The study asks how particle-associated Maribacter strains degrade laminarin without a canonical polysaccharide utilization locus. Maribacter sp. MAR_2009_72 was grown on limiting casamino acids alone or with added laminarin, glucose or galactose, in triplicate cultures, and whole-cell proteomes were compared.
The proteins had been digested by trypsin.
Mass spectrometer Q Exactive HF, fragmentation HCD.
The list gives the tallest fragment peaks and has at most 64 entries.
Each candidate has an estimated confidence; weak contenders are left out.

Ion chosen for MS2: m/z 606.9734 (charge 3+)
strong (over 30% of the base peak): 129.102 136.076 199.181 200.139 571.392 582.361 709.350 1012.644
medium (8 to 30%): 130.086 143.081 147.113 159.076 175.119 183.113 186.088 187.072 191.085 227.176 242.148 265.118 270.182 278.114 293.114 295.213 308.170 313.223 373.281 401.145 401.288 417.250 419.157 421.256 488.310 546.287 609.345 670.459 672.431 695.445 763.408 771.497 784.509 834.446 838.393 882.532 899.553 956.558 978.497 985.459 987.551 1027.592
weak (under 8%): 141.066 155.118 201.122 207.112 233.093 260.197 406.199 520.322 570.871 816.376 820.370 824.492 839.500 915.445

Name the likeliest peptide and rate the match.
AVHIVNEAFEYEIER - 0.99

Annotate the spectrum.
ion	m/z
immonium Y	136.076
y1	175.119
b3	308.170
int YEI	406.199
y3	417.250
b4	421.256
b5	520.322
y4	546.287
y5	709.350
b7	763.408
b8	834.446
y6	838.393
y7	985.459
Probably co-isolated: GEAGDNVGILLR (2+), giving b2 187.072, y3 401.288, y5 571.392, y6 670.459, y10 1027.592